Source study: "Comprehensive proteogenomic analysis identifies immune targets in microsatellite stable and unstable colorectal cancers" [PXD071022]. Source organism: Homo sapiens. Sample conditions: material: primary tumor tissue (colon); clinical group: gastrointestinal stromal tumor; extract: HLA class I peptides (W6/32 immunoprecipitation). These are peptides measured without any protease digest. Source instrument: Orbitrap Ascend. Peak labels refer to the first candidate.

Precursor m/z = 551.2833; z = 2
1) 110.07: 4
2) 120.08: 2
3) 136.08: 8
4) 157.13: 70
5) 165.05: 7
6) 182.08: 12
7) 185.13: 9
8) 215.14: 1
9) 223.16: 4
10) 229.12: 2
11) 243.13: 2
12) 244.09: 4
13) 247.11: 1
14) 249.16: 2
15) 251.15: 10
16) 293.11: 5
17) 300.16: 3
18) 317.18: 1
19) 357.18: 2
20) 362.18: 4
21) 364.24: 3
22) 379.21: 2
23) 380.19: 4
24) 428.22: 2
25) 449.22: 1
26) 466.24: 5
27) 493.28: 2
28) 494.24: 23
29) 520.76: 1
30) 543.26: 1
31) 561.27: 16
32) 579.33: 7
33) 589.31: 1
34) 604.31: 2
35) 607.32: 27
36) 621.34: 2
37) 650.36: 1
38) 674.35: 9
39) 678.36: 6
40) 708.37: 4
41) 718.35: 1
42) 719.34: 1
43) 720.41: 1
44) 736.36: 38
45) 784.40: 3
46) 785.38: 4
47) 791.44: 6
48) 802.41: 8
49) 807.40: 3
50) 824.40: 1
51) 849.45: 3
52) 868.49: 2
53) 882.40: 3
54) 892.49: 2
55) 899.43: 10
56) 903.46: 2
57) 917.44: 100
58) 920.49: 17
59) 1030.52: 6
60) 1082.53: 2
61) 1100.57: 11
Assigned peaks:
  182.08 y1+
  561.27 y4+
  674.35 y5+
  802.41 y6+
  917.44 y7+
  1030.52 y8+
  185.13 b2+
  300.16 b3+
  428.22 b4+
  678.36 b6+
  791.44 b7+
  920.49 b8+
  293.11 y2-H2O+
  543.26 y4-H2O+
  784.40 y6-H2O+
  785.38 y6-NH3+
  899.43 y7-H2O+
  903.46 b8-NH3+
  157.13 a2+
  650.36 a6+
  892.49 a8+
  215.14 int(LE-CO)
  223.16 int(LH-CO)
  229.12 int(ID)
  243.13 int(LE)
  244.09 int(DQ)
  251.15 int(LH)
  357.18 int(IDQ)
  362.18 int(HLE-H2O)
  364.24 int(LHL)
  379.21 int(QLH)
  380.19 int(HLE)
  493.28 int(LHLE)
  494.24 int(DQLH)
  110.07 imm(H)
  136.08 imm(Y)
Leading candidate: AIDQLHLEY
Probability: 0.99
Elemental formula: C50H76N12O16
Explained intensity: 74%